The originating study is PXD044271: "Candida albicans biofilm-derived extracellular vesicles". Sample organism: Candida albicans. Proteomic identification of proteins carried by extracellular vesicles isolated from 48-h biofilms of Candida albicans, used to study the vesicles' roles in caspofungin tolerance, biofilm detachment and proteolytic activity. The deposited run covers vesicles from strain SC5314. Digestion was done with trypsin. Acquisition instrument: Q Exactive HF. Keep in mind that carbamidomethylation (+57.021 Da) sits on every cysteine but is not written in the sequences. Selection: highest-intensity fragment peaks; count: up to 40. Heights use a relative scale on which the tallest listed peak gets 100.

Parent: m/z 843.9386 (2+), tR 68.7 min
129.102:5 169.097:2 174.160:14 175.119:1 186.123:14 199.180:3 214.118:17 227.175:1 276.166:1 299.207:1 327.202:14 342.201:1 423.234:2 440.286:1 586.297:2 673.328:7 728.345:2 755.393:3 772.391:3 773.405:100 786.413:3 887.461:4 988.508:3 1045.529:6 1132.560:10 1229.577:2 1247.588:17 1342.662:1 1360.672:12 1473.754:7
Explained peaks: 175.119 (y1+ +R), 276.166 (y2+ +T), 423.234 (y3+ +F), 586.297 (y4+ +Y), 673.328 (y5+ +S), 786.413 (y6+ +I), 887.461 (y7+ +T), 988.508 (y8+ +T), 1045.529 (y9+ +G), 1132.560 (y10+ +S), 1247.588 (y11+ +D), 1360.672 (y12+ +L), 1473.754 (y13+ +L), 214.118 (b2+ +NV), 327.202 (b3+ +L), 440.286 (b4+ +L), 1229.577 (y11-H2O+), 1342.662 (y12-H2O+), 186.123 (a2+), 299.207 (a3+), 199.180 (internal LL-CO), 227.175 (internal LL), 342.201 (internal LLD)
Best hit: NVLLDSGTTISYFTR
Chance of being right: 99%
Could also be: none close
Chemical formula: C75H119N19O25; Monoisotopic mass: 1685.8625 Da; Precursor mass error: +0.1 ppm; Intensity explained: 50%; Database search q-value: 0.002; Protein's organism: Candida albicans; Measured neutral mass: 1685.863 Da